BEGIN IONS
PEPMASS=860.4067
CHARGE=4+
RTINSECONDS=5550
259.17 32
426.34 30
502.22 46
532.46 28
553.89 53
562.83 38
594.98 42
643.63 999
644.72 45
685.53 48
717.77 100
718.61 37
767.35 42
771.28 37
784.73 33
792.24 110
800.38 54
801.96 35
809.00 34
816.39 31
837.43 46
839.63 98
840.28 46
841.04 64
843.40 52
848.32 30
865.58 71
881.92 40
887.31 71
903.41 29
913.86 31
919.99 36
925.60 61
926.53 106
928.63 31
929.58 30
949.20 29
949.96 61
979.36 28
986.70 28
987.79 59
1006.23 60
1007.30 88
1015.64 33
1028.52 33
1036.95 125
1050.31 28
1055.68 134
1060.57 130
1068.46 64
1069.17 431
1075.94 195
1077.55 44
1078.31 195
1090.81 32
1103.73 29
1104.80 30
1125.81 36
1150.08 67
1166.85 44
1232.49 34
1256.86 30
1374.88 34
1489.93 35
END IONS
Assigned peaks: 259.17 b2-NH3, 594.98 y10 2+, 643.63 y11 2+, 685.53 y6, 717.77 y18 3+, 881.92 b15 2+, 1060.57 y9, 1075.94 y18 2+, 1077.55 b18 2+, 1256.86 y21 2+
Putative IDs:
  QM(+15.99)FGNADM(+15.99)NTFPTFKFEDPKFEVIEKPQA - 99%
PTMs: oxidation on M2 and oxidation on M8 | Chemical formula: C156H228N36O48S2 | Mass error: +0.8 ppm | Bonds covered: 7 of 28 | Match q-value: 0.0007 | Protein match: ATP synthase peripheral stalk subunit F6, mitochondrial (ATP5PF, P18859) | Species: Homo sapiens | Precursor neutral mass: 3437.598 Da

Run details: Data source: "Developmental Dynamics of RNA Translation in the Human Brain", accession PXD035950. Material from Homo sapiens was analysed. The sample: material: neurons. The digesting enzyme was trypsin. Fragment spectra were generated by CID and measured on LTQ Orbitrap Velos. The fragment scans are low resolution (about ±0.5 m/z).